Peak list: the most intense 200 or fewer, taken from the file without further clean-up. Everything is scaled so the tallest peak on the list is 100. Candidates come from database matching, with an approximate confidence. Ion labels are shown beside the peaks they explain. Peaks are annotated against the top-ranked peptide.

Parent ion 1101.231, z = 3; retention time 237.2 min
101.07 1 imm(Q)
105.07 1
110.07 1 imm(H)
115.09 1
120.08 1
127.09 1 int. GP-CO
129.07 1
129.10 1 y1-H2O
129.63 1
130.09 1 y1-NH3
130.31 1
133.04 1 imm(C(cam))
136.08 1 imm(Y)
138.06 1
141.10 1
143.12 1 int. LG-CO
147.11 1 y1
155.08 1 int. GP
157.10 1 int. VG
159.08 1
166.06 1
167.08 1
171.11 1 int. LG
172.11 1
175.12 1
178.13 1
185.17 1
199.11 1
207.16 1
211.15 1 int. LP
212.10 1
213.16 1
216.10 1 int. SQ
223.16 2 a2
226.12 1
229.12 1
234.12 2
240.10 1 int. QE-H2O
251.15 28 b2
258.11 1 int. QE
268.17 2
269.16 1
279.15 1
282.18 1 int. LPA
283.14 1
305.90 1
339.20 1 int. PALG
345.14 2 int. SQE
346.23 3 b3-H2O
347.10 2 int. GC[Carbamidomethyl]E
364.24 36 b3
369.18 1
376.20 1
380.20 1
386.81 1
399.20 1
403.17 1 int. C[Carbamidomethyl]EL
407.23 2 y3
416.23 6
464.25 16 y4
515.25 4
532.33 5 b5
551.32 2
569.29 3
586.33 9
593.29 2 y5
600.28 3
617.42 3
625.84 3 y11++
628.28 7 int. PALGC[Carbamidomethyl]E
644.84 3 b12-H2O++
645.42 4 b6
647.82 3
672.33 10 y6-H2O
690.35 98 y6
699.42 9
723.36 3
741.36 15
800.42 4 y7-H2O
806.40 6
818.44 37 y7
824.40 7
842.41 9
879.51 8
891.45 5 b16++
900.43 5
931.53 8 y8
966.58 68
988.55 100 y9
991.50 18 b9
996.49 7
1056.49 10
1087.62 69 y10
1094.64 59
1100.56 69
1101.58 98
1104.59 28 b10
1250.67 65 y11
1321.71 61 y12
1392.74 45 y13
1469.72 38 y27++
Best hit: LHLPALGC[Carbamidomethyl]ELTTMSQEQAAYVGIKPEGPYK 99%
PTMs: carbamidomethylation on C8; Matched intensity: 63%; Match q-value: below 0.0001; Neutral mass: 3300.671 Da

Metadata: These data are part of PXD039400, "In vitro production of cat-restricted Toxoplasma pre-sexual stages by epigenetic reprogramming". The study's record names Homo sapiens and Toxoplasma gondii RH. Sample conditions: strain: RH AP2XII-1 mAID / AP2XI-2 mAID; material: infected human foreskin fibroblast cells; genotype: AP2XII-1 and AP2XI-2 conditional double knockdown (auxin-inducible degron); treatment: indole-3-acetic acid (AP2 depletion); time: 48 h; medium: DMEM with 10% fetal bovine serum. The protease here was trypsin. Run on Q Exactive HF.